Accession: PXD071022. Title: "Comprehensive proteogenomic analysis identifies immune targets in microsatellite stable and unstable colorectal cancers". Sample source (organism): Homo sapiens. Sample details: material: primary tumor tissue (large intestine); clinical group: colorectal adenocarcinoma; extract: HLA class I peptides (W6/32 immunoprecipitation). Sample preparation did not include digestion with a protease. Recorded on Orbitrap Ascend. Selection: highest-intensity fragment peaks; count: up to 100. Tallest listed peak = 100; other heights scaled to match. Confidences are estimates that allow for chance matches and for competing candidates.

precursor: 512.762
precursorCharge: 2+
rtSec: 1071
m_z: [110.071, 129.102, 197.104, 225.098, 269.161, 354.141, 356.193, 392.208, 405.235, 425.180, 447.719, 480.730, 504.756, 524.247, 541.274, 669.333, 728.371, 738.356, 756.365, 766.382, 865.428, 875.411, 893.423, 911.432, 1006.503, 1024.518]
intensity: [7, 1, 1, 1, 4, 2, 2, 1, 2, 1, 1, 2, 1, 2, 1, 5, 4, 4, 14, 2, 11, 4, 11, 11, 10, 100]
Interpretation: REAPSQSHL [90%]; alternatively LQNQGQSLH [5%]
More than one peptide fits the precursor and some of the fragments.
Mods: none; Monoisotopic mass: 1023.5098 Da; Residues whose order the peaks leave open: R1-S5
Peak annotations (first sequence):
precursor 1024.518
b7 756.365
b8 893.423
a8 865.428
imm. H 110.071
b6 669.333
b8-18 875.411
a7 728.371
b7-18 738.356
y2 269.161
y3 356.193
b5-17 524.247
b5 541.274